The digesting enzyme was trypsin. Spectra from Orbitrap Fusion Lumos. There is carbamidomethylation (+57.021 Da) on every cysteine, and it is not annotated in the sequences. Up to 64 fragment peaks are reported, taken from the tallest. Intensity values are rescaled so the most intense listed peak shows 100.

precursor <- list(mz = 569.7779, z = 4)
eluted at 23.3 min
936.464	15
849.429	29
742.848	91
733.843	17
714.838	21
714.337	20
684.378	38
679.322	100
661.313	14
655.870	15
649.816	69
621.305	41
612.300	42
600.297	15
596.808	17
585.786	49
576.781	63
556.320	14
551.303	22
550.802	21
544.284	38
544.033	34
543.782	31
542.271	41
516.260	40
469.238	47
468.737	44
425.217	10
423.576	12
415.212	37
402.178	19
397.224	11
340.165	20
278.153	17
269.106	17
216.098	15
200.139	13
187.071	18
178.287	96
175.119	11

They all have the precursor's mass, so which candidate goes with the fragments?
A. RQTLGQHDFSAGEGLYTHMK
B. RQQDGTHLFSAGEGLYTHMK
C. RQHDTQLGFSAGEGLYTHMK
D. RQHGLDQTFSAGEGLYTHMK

Candidate A. Matched b and y fragment ions: 17 for A, 15 for B, 15 for C and 15 for D.

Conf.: secure, 99%
Annotation:
* 278.153 = y2
* 415.212 = y3
* 516.260 = y4
* 679.322 = y5
* 340.165 = y5²⁺
* 849.429 = y7
* 425.217 = y7²⁺
* 556.320 = b5
* 684.378 = b6
* 936.464 = b8
* 468.737 = b8²⁺
* 542.271 = b9²⁺
* 585.786 = b10²⁺
* 621.305 = b11²⁺
* 649.816 = b12²⁺
* 714.337 = b13²⁺
* 742.848 = b14²⁺
* 661.313 = y5-H2O
* 576.781 = b10-H2O²⁺
* 612.300 = b11-H2O²⁺
* 733.843 = b14-H2O²⁺
* 187.071 = internal GE
* 216.098 = internal SAG
* 269.106 = internal HM
* 402.178 = internal YTH
* 469.238 = b8²⁺+i
* 714.838 = b13²⁺+i